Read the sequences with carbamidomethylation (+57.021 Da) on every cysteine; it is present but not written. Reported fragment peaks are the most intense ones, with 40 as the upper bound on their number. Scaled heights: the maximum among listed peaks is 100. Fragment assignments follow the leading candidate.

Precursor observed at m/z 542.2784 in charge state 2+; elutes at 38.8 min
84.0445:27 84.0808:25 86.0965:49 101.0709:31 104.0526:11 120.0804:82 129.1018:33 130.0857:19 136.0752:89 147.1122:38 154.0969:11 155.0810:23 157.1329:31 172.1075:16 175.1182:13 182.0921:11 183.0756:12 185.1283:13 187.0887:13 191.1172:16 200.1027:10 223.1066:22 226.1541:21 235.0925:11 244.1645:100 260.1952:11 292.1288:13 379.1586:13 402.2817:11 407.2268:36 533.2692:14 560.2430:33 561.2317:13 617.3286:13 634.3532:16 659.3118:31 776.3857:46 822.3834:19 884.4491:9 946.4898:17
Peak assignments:
- 147.1122: y1 +K
- 244.1645: y2 +P
- 407.2268: y3 +Y
- 634.3532: y5 +QV
- 884.4491: y7 +SY
- 200.1027: b2 +QA
- 129.1018: y1-H2O
- 130.0857: y1-NH3
- 226.1541: y2-H2O
- 617.3286: y5-NH3
- 182.0921: b2-H2O
- 183.0756: b2-NH3
- 560.2430: b5-H2O
- 561.2317: b5-NH3
- 659.3118: b6-H2O
- 101.0709: a1
- 172.1075: a2
- 533.2692: precursor-H2O++
- 292.1288: int. YQ
- 379.1586: int. SYQ
- 84.0445: imm(Q-NH3)
- 84.0808: imm(K-NH3)
- 136.0752: imm(Y)
Candidates:
  QASYQVYPK, 99%
Molecular formula: C50H74N12O15 | Matched intensity: 61% | Cleavages seen: 5 of 8 | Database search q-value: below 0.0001 | Protein: SLC3A1 (MEDL_48134, A0A8S3TWK2) | Protein's organism: Mytilus edulis | Residues whose order the peaks leave open: Q1-A2, S3-Y4, Q5-V6

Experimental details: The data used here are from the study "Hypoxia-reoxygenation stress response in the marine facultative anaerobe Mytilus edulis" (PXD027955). Sampled organism(s): Mytilus edulis. Sample conditions: material: digestive gland mitochondria; extract: phosphoprotein enrichment; treatment: hypoxia-reoxygenation (10 min anoxia, 15 min reoxygenation). Peptides were generated by digestion with trypsin. Measured on Q Exactive.